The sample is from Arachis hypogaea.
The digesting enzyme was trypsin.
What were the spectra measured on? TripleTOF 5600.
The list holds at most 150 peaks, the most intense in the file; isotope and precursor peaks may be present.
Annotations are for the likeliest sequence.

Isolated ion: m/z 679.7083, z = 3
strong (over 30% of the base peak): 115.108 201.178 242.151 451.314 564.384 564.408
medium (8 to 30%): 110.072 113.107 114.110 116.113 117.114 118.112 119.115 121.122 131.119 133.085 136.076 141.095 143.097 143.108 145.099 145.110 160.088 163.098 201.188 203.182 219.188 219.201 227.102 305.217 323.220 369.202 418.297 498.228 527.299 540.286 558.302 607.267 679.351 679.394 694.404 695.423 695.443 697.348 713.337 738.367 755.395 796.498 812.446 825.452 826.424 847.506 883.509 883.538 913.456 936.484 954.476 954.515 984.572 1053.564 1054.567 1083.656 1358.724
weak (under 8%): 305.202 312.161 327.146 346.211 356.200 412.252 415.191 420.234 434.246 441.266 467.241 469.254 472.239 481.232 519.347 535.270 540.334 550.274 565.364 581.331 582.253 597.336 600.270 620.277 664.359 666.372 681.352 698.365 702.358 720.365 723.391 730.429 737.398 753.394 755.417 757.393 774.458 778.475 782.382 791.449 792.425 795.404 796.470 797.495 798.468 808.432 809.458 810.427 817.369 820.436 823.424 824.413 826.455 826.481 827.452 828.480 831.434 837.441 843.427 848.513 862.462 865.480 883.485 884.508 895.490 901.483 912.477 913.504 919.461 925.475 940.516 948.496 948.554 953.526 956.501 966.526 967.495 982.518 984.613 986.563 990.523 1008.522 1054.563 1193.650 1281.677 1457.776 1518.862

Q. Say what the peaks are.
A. 451.314 y1, 564.408 y2, 242.151 b2, 115.108 reporter, 116.113 reporter, 121.122 reporter, 119.115 reporter, 954.515 b10, 695.443 y3, 984.572 y6, 796.498 y4, 1053.564 b11, 936.484 b10-H2O, 117.114 reporter, 114.110 reporter, 883.509 y5, 1054.567 b11 M+1, 755.395 b8, 118.112 reporter, 1083.656 y7, 113.107 reporter, 738.367 b8-NH3, 597.336 b6, 808.432 b9-H2O, 1054.563 b11 M+1, 412.252 b4, 737.398 b8-H2O, 953.526 y16-H2O²⁺, 778.475 y4-H2O, 797.495 y4 M+1, 884.508 y5 M+1

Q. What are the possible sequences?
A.
  IQLGQGSAAQVTSTMLK[+304.2054] (high)

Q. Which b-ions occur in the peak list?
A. b2, b4, b6, b8, b10 and b11.

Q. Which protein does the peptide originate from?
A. Mitochondrial dicarboxylate/tricarboxylate transporter DTC (Ahy_B10g106520, A0A444XBQ4), residues 46 to 62; the same sequence is also encoded elsewhere (other genes: 1).

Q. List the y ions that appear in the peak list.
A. y1, y2, y3, y4, y5, y6 and y7.